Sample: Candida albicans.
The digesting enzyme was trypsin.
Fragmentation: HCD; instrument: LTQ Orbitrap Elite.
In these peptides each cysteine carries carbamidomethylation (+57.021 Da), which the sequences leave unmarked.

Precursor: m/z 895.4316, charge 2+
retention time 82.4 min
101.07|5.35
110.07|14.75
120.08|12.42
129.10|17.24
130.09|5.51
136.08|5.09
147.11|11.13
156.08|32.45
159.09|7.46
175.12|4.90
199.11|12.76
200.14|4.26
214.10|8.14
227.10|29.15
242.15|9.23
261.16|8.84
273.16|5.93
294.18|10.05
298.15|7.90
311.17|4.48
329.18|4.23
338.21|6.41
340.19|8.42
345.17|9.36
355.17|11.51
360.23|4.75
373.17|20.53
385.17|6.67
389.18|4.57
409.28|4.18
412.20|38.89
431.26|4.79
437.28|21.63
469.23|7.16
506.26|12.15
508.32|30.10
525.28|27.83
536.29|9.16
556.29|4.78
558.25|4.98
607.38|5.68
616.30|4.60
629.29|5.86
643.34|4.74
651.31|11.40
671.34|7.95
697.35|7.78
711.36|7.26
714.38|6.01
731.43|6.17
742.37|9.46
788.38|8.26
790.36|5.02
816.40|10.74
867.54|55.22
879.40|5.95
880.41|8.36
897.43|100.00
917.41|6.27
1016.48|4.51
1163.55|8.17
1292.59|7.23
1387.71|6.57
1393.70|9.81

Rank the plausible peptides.
GTPEIEFVEHN[Deamidated]GANFK (very high, 98%)

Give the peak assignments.
110.07: H immonium; 120.08: F immonium; 129.10: y1-H2O; 130.09: y1-NH3; 147.11: y1; 294.18: y2; 385.17: b4; 536.29: y5; 651.31: y6; 788.38: y7; 816.40: y14 2+; 917.41: y8; 1016.48: y9; 1163.55: y10; 1292.59: y11